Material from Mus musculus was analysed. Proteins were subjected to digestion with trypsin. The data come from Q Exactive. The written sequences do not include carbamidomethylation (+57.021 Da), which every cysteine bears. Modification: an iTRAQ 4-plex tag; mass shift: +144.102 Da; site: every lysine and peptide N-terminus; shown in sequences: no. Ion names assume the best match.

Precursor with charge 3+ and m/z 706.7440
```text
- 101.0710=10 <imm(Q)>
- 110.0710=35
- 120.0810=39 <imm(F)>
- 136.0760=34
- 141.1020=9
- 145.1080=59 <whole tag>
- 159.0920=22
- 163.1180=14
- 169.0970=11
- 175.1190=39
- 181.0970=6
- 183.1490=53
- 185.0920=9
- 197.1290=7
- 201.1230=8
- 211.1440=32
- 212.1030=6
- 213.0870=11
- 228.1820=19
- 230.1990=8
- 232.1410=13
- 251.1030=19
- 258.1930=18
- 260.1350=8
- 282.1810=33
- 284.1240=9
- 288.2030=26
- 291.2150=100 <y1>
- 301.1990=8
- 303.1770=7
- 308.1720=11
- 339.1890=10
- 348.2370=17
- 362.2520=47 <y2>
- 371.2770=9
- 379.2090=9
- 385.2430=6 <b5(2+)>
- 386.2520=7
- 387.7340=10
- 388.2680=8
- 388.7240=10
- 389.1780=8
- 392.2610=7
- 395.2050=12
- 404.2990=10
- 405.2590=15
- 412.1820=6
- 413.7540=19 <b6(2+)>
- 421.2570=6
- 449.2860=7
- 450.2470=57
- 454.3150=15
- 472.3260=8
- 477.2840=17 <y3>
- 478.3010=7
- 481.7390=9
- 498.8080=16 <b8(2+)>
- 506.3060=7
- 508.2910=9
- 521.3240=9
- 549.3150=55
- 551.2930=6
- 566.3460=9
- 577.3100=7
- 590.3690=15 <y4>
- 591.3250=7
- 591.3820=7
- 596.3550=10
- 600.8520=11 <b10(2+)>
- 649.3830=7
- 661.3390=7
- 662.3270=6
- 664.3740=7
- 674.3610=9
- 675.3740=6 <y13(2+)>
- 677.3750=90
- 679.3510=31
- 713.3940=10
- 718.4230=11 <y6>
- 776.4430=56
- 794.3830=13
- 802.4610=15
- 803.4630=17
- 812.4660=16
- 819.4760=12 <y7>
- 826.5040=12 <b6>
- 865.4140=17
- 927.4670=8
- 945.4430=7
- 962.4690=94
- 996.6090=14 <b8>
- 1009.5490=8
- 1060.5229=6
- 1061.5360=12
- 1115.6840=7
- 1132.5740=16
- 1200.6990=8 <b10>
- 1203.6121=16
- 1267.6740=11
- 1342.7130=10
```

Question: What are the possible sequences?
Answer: RQVLQGLGFGVTGALDAK, 99%